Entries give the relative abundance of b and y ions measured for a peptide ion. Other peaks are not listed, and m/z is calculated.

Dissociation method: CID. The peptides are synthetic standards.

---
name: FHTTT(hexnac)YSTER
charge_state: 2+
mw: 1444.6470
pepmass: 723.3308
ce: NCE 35
data:
  285.13: 100  # b2
  304.16: 2  # y2
  386.18: 21  # b3
  405.21: 3  # y3
  487.23: 4  # b4
  492.24: 11  # y4
  530.74: 1  # y7^2
  571.75: 2  # b8^2
  581.27: 2  # y8^2
  649.80: 6  # y9^2
  655.30: 19  # y5
  791.36: 3  # b5
  954.42: 5  # b6
  959.43: 49  # y6
  1041.45: 2  # b7
  1161.53: 56  # y8
  1271.54: 4  # b9

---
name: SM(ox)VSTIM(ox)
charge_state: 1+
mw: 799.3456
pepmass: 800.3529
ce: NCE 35
data:
  235.07: 3  # b2
  279.14: 12  # y2
  334.14: 18  # b3
  380.18: 17  # y3
  421.18: 9  # b4
  467.22: 32  # y4
  522.22: 18  # b5
  566.29: 38  # y5
  635.31: 100  # b6

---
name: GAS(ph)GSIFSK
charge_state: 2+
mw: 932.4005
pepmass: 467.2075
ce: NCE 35
data:
  147.11: 4  # y1
  234.14: 19  # y2
  296.06: 15  # b3
  353.09: 1  # b4
  381.21: 35  # y3
  403.18: 5  # y7^2
  438.70: 100  # y8^2
  440.12: 14  # b5
  494.30: 15  # y4
  553.20: 3  # b6
  581.33: 12  # y5
  638.35: 33  # y6
  700.27: 3  # b7
  787.30: 4  # b8
  805.35: 36  # y7

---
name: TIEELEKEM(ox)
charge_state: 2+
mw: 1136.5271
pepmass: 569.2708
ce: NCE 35
data:
  166.05: 4  # y1
  215.14: 24  # b2
  276.62: 10  # y4^2
  295.10: 6  # y2
  333.16: 1  # y5^2
  344.18: 15  # b3
  397.68: 10  # y6^2
  422.23: 31  # b7^2
  423.19: 34  # y3
  462.20: 21  # y7^2
  473.22: 12  # b4
  486.75: 24  # b8^2
  518.75: 6  # y8^2
  552.23: 100  # y4
  586.31: 29  # b5
  665.32: 38  # y5
  715.35: 15  # b6
  794.36: 25  # y6
  843.45: 21  # b7
  923.40: 76  # y7
  972.49: 66  # b8

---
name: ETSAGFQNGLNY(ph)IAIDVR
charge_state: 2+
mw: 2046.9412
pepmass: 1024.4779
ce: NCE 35
data:
  318.13: 2  # b3
  389.21: 81  # y3
  446.19: 5  # b5
  502.30: 35  # y4
  573.34: 94  # y5
  578.79: 3  # y9^2
  593.26: 8  # b6
  607.30: 3  # y10^2
  664.32: 5  # y11^2
  686.42: 39  # y6
  721.32: 8  # b7
  728.35: 10  # y12^2
  801.89: 21  # y13^2
  830.40: 17  # y14^2
  835.36: 15  # b8
  865.92: 24  # y15^2
  892.38: 12  # b9
  909.43: 47  # y16^2
  929.45: 46  # y7
  959.96: 47  # y17^2
  1005.46: 21  # b10
  1043.49: 52  # y8
  1119.51: 12  # b11
  1156.58: 14  # y9
  1213.60: 100  # y10
  1327.64: 81  # y11
  1362.54: 12  # b12
  1455.70: 4  # y12
  1475.62: 28  # b13
  1546.66: 16  # b14
  1602.77: 10  # y13
  1659.79: 52  # y14
  1730.83: 1  # y15
  1774.77: 19  # b16
  1817.86: 1  # y16
  1873.84: 13  # b17

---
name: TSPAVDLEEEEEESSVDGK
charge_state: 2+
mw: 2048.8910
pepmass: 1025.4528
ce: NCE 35
data:
  319.16: 4  # y3
  418.23: 2  # y4
  456.25: 3  # b5
  505.26: 4  # y5
  571.27: 2  # b6
  592.29: 11  # y6
  684.36: 3  # b7
  721.34: 7  # y7
  813.40: 5  # b8
  847.37: 1  # y15^2
  850.38: 9  # y8
  931.41: 100  # y17^2
  942.44: 5  # b9
  974.93: 2  # y18^2
  979.42: 12  # y9
  1071.48: 4  # b10
  1108.46: 10  # y10
  1200.53: 4  # b11
  1237.51: 17  # y11
  1329.57: 4  # b12
  1366.55: 17  # y12
  1458.61: 6  # b13
  1479.63: 9  # y13
  1545.64: 3  # b14
  1594.66: 21  # y14
  1693.73: 4  # y15
  1731.74: 1  # b16
  1846.77: 3  # b17

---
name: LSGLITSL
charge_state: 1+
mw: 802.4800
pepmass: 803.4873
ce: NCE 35
data:
  258.14: 17  # b3
  320.18: 5  # y3
  371.23: 51  # b4
  433.27: 17  # y4
  484.31: 100  # b5
  546.35: 3  # y5
  585.36: 50  # b6
  603.37: 9  # y6
  672.39: 71  # b7
  690.40: 7  # y7

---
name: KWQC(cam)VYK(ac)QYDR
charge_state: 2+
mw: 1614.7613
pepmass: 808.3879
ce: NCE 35
data:
  290.15: 5  # y2
  315.18: 17  # b2
  351.67: 1  # b5^2
  376.19: 1  # y5^2
  443.24: 8  # b3
  453.21: 15  # y3
  518.26: 2  # b7^2
  581.27: 39  # y4
  582.29: 8  # b8^2
  587.27: 2  # y8^2
  603.27: 3  # b4
  651.30: 4  # y9^2
  663.82: 2  # b9^2
  702.34: 15  # b5
  721.33: 2  # b10^2
  744.34: 57  # y10^2
  751.37: 40  # y5
  865.40: 11  # b6
  914.44: 89  # y6
  1013.51: 34  # y7
  1035.51: 16  # b7
  1163.57: 13  # b8
  1173.54: 100  # y8
  1301.59: 71  # y9
  1326.63: 6  # b9
  1441.66: 35  # b10
  1487.67: 36  # y10

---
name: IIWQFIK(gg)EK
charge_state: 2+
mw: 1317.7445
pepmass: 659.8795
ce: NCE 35
data:
  227.18: 5  # b2
  276.16: 4  # y2
  316.19: 2  # y4^2
  389.73: 2  # y5^2
  413.25: 7  # b3
  453.76: 5  # y6^2
  518.29: 25  # y3
  522.31: 3  # b7^2
  541.31: 8  # b4
  546.80: 100  # y7^2
  586.83: 5  # b8^2
  603.34: 35  # y8^2
  631.38: 92  # y4
  688.38: 13  # b5
  778.45: 43  # y5
  801.47: 12  # b6
  906.50: 22  # y6
  1043.60: 6  # b7
  1092.58: 34  # y7
  1172.65: 8  # b8

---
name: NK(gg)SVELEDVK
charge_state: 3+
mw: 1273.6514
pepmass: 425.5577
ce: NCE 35
data:
  147.11: 9  # y1
  179.10: 3  # b2^2
  222.61: 5  # b3^2
  246.18: 50  # y2
  272.15: 33  # b4^2
  302.17: 59  # y5^2
  336.67: 55  # b5^2
  357.19: 51  # b2
  361.21: 25  # y3
  366.69: 22  # y6^2
  393.21: 51  # b6^2
  416.23: 28  # y7^2
  444.22: 15  # b3
  457.73: 14  # b7^2
  459.74: 40  # y8^2
  490.25: 77  # y4
  515.25: 88  # b8^2
  543.29: 33  # b4
  564.78: 6  # b9^2
  580.81: 22  # y9^2
  603.33: 100  # y5
  672.33: 40  # b5
  732.38: 74  # y6
  785.42: 5  # b6
  831.45: 4  # y7
  918.48: 1  # y8

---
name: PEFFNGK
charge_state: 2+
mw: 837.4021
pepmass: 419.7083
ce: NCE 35
data:
  147.11: 1  # y1
  204.13: 3  # y2
  227.10: 36  # b2
  318.18: 4  # y3
  374.17: 8  # b3
  465.25: 13  # y4
  521.24: 3  # b4
  612.31: 100  # y5
  635.28: 1  # b5
  692.30: 1  # b6
  741.36: 27  # y6

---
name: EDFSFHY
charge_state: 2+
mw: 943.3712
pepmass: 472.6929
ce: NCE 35
data:
  182.08: 8  # y1
  245.08: 4  # b2
  319.14: 51  # y2
  350.66: 35  # y5^2
  382.16: 1  # b6^2
  392.15: 2  # b3
  408.17: 1  # y6^2
  466.21: 66  # y3
  553.24: 100  # y4
  700.31: 14  # y5
  763.30: 2  # b6

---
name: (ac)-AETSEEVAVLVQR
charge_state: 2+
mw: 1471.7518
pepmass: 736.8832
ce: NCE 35
data:
  303.18: 13  # y2
  344.15: 3  # b3
  402.25: 53  # y3
  431.18: 2  # b4
  515.33: 100  # y4
  560.22: 3  # b5
  614.40: 35  # y5
  615.84: 9  # y11^2
  680.36: 2  # y12^2
  685.44: 31  # y6
  689.26: 17  # b6
  784.50: 11  # y7
  788.33: 30  # b7
  859.37: 56  # b8
  913.55: 10  # y8
  958.44: 74  # b9
  1042.59: 4  # y9
  1071.52: 42  # b10
  1129.62: 2  # y10
  1170.59: 21  # b11